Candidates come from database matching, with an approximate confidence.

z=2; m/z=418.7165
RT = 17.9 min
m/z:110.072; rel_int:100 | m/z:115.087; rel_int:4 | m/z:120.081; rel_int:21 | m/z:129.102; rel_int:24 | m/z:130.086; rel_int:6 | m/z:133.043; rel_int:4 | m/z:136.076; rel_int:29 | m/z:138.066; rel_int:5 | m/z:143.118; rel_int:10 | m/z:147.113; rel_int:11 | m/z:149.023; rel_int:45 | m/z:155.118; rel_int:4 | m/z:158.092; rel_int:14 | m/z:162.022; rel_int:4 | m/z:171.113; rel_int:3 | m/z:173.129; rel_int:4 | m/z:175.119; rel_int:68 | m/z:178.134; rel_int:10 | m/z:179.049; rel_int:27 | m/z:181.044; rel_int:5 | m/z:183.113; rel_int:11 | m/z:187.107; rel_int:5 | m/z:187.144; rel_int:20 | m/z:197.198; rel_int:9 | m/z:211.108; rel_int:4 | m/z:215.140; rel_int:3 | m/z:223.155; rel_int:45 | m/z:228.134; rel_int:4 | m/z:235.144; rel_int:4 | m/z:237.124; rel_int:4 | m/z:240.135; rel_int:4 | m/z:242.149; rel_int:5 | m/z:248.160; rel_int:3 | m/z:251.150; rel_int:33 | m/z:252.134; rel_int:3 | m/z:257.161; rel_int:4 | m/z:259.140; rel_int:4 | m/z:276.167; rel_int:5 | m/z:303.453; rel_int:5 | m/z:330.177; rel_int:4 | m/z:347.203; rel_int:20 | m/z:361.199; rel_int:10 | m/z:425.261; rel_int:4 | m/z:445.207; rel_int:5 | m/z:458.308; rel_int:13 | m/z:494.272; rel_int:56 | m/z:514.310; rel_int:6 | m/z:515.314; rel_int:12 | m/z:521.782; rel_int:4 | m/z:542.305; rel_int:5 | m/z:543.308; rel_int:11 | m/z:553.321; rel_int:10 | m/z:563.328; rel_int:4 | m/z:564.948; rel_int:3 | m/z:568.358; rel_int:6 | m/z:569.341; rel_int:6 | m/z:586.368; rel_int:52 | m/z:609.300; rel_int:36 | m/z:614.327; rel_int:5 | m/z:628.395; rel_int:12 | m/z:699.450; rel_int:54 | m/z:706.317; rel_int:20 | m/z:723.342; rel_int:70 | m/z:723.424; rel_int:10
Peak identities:
y1 +R: 175.119
y2 +T: 276.167
y3 +A: 347.203
y4 +F: 494.272
y5 +D: 609.300
y6 +N: 723.342
b2 +IN: 228.134
y1-NH3: 158.092
y2-NH3: 259.140
y3-NH3: 330.177
y6-NH3: 706.317
b2-NH3: 211.108
imm. F: 120.081
ID: INDFATR (high, 99%)
Mods: none
Elemental formula: C36H57N11O12
Precursor error: -0.4 ppm
Residues the ladder does not order: none

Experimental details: The sample was obtained from Homo sapiens. Experimental condition: material: sputum. Digest: trypsin. The data come from Q Exactive HF.